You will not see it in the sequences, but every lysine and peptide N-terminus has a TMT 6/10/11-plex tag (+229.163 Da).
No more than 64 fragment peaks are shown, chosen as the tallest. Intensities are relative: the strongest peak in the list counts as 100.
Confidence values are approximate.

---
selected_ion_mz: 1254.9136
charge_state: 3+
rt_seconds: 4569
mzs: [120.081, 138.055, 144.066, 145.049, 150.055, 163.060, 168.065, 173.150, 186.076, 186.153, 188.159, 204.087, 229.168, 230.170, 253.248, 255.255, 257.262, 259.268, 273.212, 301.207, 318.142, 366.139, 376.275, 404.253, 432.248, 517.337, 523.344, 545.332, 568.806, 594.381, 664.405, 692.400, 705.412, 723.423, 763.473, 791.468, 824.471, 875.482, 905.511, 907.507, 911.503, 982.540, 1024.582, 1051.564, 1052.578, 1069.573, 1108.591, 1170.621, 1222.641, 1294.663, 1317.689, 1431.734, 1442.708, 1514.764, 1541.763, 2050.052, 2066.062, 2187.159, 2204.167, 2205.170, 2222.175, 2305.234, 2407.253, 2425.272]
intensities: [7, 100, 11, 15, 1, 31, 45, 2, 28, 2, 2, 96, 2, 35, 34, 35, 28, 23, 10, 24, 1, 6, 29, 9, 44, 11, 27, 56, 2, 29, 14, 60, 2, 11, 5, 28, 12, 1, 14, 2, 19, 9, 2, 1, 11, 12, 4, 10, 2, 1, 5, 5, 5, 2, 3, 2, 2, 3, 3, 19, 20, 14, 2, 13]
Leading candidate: AMLFVN(HexNAc2Hex7)FTSASTEAFK 0.90
Mods: an N-glycan of composition HexNAc2Hex7 on N6
Chemical formula: C155[13C]8H258N22[15N]2O73S
Matched intensity: 77%
Cleavages seen: 15 of 15
From protein: Protein disulfide-isomerase (KIW84_052612, A0A9D4WP68)
Taxon: Pisum sativum
Precursor neutral mass: 3761.719 Da
Fragment matches: imm(F) = 120.081; oxonium HexNAc fragment = 138.055; oxonium HexNAc fragment = 144.066; oxonium HexNAc-2H2O = 168.065; oxonium HexNAc-H2O = 186.076; oxonium HexNAc = 204.087; whole tag = 230.170; a1 = 273.212; b1 = 301.207; oxonium HexHexNAc = 366.139; y1 = 376.275; a2 = 404.253; b2 = 432.248; a3 = 517.337; y2 = 523.344; b3 = 545.332; y3 = 594.381; a4 = 664.405; b4 = 692.400; y4-18 = 705.412; y4 = 723.423; a5 = 763.473; b5 = 791.468; y5 = 824.471; b6 = 905.511; y6 = 911.503; y7 = 982.540; a7 = 1024.582; y8-18 = 1051.564; b7 = 1052.578; y8 = 1069.573; y9 = 1170.621; b9-18 = 1222.641; b10-17 = 1294.663; y10 = 1317.689; y11 = 1431.734; Y0 = 2222.175; Y1 = 2425.272

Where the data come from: Sample origin: Lathyrus oleraceus subsp. oleraceus. Sample details: material: seed protein isolate. The protease here was trypsin. MS/MS acquired on Q Exactive.